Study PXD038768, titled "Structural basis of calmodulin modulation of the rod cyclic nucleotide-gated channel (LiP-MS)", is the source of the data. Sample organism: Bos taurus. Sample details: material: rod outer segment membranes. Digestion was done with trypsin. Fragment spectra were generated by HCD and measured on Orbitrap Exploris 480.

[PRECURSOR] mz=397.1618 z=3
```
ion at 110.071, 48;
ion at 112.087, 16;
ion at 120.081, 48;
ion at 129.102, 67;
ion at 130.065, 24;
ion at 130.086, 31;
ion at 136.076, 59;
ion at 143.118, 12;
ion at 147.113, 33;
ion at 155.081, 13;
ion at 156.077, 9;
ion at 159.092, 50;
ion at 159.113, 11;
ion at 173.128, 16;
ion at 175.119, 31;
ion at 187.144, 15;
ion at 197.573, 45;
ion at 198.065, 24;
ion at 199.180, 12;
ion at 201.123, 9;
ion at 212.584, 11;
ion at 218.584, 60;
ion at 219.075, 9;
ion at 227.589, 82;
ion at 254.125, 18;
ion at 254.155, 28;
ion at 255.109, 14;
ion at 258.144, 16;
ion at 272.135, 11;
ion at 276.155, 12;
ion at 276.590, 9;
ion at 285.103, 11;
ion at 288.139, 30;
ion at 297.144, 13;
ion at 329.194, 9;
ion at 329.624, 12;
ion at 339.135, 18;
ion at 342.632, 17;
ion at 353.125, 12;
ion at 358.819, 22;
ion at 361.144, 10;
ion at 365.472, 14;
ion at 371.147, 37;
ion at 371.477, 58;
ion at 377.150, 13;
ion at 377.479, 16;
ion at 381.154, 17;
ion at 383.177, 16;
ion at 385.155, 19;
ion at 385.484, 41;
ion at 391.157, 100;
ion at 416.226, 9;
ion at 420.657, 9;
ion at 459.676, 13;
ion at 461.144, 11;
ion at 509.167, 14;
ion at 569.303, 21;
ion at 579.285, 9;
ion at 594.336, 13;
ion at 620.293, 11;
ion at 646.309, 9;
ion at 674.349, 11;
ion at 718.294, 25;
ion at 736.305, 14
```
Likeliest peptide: DRYWDSGPR with a calcium ion in place of two protons (+37.947 Da) (unlocalised)
Estimated probability: 50%
Other possibilities: something unlisted (50%)
Peak labels:
```
ion at 110.071, 48 unknown;
ion at 112.087, 16 Imm-R-NH3;
ion at 120.081, 48 unknown;
ion at 129.102, 67 unknown;
ion at 130.065, 24 unknown;
ion at 130.086, 31 unknown;
ion at 136.076, 59 Imm-Y;
ion at 143.118, 12 unknown;
ion at 147.113, 33 unknown;
ion at 155.081, 13 unknown;
ion at 156.077, 9 unknown;
ion at 159.092, 50 Imm-W;
ion at 159.113, 11 unknown;
ion at 173.128, 16 unknown;
ion at 175.119, 31 y1;
ion at 187.144, 15 unknown;
ion at 197.573, 45 unknown;
ion at 198.065, 24 unknown;
ion at 199.180, 12 unknown;
ion at 201.123, 9 unknown;
ion at 212.584, 11 unknown;
ion at 218.584, 60 unknown;
ion at 219.075, 9 unknown;
ion at 227.589, 82 unknown;
ion at 254.125, 18 b2-H2O;
ion at 254.155, 28 unknown;
ion at 255.109, 14 b2-NH3;
ion at 258.144, 16 unknown;
ion at 272.135, 11 b2;
ion at 276.155, 12 unknown;
ion at 276.590, 9 y5-NH3(2+);
ion at 285.103, 11 y5(2+);
ion at 288.139, 30 unknown;
ion at 297.144, 13 unknown;
ion at 329.194, 9 y3;
ion at 329.624, 12 unknown;
ion at 339.135, 18 unknown;
ion at 342.632, 17 unknown;
ion at 353.125, 12 unknown;
ion at 358.819, 22 y8(3+);
ion at 361.144, 10 unknown;
ion at 365.472, 14 unknown;
ion at 371.147, 37 unknown;
ion at 371.477, 58 unknown;
ion at 377.150, 13 unknown;
ion at 377.479, 16 unknown;
ion at 381.154, 17 unknown;
ion at 383.177, 16 unknown;
ion at 385.155, 19 unknown;
ion at 385.484, 41 unknown;
ion at 391.157, 100 parent-H2O(3+);
ion at 416.226, 9 y4;
ion at 420.657, 9 unknown;
ion at 459.676, 13 y7(2+);
ion at 461.144, 11 unknown;
ion at 509.167, 14 unknown;
ion at 569.303, 21 unknown;
ion at 579.285, 9 unknown;
ion at 594.336, 13 unknown;
ion at 620.293, 11 unknown;
ion at 646.309, 9 unknown;
ion at 674.349, 11 unknown;
ion at 718.294, 25 unknown;
ion at 736.305, 14 unknown
```